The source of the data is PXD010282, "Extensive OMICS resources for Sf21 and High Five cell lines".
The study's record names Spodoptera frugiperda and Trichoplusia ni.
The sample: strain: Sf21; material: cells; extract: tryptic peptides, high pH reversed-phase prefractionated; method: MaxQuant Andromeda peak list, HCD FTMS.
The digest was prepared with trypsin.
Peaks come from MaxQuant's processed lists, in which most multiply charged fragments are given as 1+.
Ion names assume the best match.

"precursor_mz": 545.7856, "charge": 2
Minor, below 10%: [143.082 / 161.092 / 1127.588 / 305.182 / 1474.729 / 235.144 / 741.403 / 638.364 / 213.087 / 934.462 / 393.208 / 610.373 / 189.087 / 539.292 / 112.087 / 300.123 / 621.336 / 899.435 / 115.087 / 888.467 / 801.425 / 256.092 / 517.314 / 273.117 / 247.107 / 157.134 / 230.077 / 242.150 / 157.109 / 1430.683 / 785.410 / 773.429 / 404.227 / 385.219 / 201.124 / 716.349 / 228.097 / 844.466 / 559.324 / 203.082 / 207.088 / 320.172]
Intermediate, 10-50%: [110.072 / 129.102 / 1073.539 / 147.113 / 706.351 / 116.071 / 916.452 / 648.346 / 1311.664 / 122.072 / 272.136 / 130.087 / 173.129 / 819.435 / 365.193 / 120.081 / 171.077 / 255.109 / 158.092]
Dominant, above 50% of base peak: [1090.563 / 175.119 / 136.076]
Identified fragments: y1+ +R at 175.119; y6+ at 706.351; y7+ +I at 819.435; y8+ +D at 934.462; b2+ +RD at 272.136; b3+ +I at 385.219; b5+ +PG at 539.292; b6+ +V at 638.364; b7+ +Y at 801.425; b8+ +D at 916.452; y1-H2O+ at 157.109; y1-NH3+ at 158.092; y2-NH3+ at 273.117; b2-NH3+ at 255.109; b6-NH3+ at 621.336; a7+ at 773.429; precursor+ at 1090.563; R-NH3 immonium at 112.087; Y immonium at 136.076
Putative peptide: RDIPGVYDR
How sure: high, 99%
Could also be: -
Modifications: none
Precursor mass error: -0.1 ppm
Bond coverage: 7 of 8
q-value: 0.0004
Precursor neutral mass: 1089.557 Da